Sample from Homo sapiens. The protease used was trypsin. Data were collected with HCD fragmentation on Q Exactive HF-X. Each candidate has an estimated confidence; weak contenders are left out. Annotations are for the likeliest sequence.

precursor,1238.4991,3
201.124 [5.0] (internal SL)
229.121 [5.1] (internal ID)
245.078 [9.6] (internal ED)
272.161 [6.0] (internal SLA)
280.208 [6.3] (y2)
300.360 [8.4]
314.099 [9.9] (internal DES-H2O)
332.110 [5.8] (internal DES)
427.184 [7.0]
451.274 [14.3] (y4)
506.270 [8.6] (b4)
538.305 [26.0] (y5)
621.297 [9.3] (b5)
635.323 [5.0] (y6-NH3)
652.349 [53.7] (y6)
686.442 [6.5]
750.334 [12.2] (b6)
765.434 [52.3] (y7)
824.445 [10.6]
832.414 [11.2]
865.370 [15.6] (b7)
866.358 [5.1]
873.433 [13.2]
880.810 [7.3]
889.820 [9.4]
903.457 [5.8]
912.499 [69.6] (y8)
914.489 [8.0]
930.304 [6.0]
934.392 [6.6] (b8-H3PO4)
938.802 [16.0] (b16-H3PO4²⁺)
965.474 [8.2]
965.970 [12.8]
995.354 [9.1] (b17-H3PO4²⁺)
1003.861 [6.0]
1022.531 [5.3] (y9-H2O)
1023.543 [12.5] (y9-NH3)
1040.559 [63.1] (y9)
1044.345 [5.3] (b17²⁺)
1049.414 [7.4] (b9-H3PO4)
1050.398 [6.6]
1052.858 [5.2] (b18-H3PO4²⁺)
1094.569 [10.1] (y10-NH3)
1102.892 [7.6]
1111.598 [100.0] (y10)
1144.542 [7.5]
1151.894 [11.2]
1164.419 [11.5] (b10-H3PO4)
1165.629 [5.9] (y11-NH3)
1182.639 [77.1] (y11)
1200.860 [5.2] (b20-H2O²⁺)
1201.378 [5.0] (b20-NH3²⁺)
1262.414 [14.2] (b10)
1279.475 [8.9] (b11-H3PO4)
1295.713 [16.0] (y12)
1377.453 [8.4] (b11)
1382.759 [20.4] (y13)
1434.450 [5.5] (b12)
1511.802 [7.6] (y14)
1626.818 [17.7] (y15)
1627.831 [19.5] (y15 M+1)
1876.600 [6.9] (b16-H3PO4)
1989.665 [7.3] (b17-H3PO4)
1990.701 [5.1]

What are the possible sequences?
- VR[+6.0201]EDDEDS[+79.9663]DDDGS[+79.9663]DEEIDESLAAQFLNSGNVR[+6.0201] [confident, 99%]

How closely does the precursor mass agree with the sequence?
The theoretical m/z is 1238.4944, which gives an error of +3.8 ppm.

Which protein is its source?
E3 ubiquitin-protein ligase TRIP12 (TRIP12, Q14669), residues 1310 to 1341.